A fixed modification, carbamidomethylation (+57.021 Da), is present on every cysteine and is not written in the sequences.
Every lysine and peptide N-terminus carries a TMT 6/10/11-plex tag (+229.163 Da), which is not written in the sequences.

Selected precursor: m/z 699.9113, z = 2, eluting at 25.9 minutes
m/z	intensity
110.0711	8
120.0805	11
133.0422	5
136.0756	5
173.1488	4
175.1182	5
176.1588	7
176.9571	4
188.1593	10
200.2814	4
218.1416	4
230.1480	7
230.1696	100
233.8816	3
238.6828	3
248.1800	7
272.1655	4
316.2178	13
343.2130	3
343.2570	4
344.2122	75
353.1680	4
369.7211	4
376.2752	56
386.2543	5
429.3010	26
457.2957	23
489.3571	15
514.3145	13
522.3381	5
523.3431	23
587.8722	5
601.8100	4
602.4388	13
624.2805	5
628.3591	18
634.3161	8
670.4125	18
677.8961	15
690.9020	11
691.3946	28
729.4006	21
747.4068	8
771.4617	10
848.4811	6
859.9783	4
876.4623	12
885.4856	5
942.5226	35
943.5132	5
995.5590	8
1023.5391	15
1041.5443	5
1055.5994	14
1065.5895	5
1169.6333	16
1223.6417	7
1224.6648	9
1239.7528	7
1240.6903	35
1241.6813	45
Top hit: NIGNTFFK (0.99)
Elemental formula: C60[13C]8H105N13[15N]2O16; Calculated mass: 1397.8073 Da; Mass error: +0.5 ppm; Matched intensity: 62%; Backbone bonds with an ion: 7 of 7; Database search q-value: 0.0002; Source protein: Peptidyl-prolyl cis-trans isomerase D (PPID, E1BXG9); Residues: 228-235; Protein's organism: Gallus gallus; Residues whose order the peaks leave open: none
Ions assigned:
110.0711	8	?
120.0805	11	immonium F
133.0422	5	?
136.0756	5	?
173.1488	4	?
175.1182	5	?
176.1588	7	?
176.9571	4	?
188.1593	10	?
200.2814	4	?
218.1416	4	?
230.1480	7	?
230.1696	100	cleaved tag
233.8816	3	?
238.6828	3	?
248.1800	7	?
272.1655	4	?
316.2178	13	a1+
343.2130	3	?
343.2570	4	?
344.2122	75	b1+
353.1680	4	?
369.7211	4	?
376.2752	56	y1+
386.2543	5	?
429.3010	26	a2+
457.2957	23	b2+
489.3571	15	?
514.3145	13	b3+
522.3381	5	?
523.3431	23	y2+
587.8722	5	?
601.8100	4	?
602.4388	13	?
624.2805	5	?
628.3591	18	b4+
634.3161	8	?
670.4125	18	y3+
677.8961	15	?
690.9020	11	precursor-H2O++
691.3946	28	precursor-NH3++
729.4006	21	b5+
747.4068	8	?
771.4617	10	y4+
848.4811	6	a6+
859.9783	4	?
876.4623	12	b6+
885.4856	5	y5+
942.5226	35	y6+
943.5132	5	?
995.5590	8	?
1023.5391	15	b7+
1041.5443	5	?
1055.5994	14	y7+
1065.5895	5	?
1169.6333	16	?
1223.6417	7	?
1224.6648	9	?
1239.7528	7	?
1240.6903	35	?
1241.6813	45	?

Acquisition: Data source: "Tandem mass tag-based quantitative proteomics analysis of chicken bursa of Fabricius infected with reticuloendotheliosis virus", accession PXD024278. The origin of the sample is Gallus gallus. Cleaved with trypsin. Fragment spectra were generated by HCD and measured on Q Exactive Plus.